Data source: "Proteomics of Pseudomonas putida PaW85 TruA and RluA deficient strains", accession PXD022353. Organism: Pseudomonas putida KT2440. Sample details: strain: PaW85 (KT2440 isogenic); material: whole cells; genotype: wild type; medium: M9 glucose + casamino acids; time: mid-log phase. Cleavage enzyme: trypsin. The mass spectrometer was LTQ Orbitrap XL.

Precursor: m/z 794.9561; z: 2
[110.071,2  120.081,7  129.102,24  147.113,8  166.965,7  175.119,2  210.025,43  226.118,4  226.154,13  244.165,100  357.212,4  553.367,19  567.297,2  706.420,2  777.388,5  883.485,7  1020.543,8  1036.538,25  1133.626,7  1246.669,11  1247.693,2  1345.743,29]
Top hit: GSVLVLHGASDPLVPK
Match confidence: very strong, 99%
Monoisotopic mass: 1587.8984 Da
Precursor mass error: -0.5 ppm
Matched intensity: 80%
Cleavages seen: 9 of 15
Protein match: Dienelactone hydrolase family protein (PP_4178, Q88FC0)
Protein positions: 162-177
Neutral mass: 1587.898 Da
Order not fixed by the main ion series: G1-L4, G8-D11
Fragment assignments: 110.071 is H immonium; 129.102 is y_1-H2O; 147.113 is y_1; 226.118 is b_3-H2O; 226.154 is y_2-H2O; 244.165 is y_2; 357.212 is b_4; 553.367 is y_5; 567.297 is b_12 2+; 706.420 is b_7; 883.485 is y_9; 1020.543 is y_10; 1036.538 is b_11; 1133.626 is y_11; 1246.669 is b_13; 1345.743 is b_14